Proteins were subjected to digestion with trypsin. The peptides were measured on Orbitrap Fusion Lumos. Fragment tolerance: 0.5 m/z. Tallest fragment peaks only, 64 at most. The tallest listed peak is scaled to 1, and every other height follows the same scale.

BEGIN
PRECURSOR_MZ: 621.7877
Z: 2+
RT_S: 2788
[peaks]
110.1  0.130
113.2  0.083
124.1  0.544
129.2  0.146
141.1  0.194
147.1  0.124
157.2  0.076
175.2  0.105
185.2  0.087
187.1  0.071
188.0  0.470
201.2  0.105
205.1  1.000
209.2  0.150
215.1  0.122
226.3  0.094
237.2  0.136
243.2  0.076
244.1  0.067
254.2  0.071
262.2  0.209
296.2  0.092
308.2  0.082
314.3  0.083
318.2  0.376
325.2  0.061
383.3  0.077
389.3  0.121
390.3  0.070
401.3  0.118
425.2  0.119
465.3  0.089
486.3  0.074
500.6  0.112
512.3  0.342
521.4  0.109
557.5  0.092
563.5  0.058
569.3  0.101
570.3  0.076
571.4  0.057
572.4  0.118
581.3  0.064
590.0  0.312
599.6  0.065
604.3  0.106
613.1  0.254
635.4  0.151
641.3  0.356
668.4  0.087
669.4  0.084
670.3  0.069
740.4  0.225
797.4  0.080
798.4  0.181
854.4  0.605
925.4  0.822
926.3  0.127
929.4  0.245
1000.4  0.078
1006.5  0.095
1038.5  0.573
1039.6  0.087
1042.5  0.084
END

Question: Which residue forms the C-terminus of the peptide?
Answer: Lysine, symbol K.

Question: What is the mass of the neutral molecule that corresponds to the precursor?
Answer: 1241.561 Da [(m/z − 1.00728) × 2].

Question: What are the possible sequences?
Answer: GM[Oxidation]LANVESYDK, 99%

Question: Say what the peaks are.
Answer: 147.1: y1+; 262.2: y2+; 425.2: y3+; 512.3: y4+; 641.3: y5+; 740.4: y6+; 854.4: y7+; 925.4: y8+; 1038.5: y9+; 205.1: b2+; 318.2: b3+; 389.3: b4+; 129.2: y1-H2O+; 187.1: b2-H2O+; 486.3: b5-NH3+; 613.1: prec-H2O++; 926.3: y8+ 13C; 1039.6: y9+ 13C

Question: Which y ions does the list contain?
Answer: y1, y2, y3, y4, y5, y6, y7, y8 and y9.

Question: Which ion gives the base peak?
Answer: m/z 205.1 is labelled b2+, which refers to the first 2 residues (GM), charge 1+.

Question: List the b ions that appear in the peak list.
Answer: b2, b3 and b4.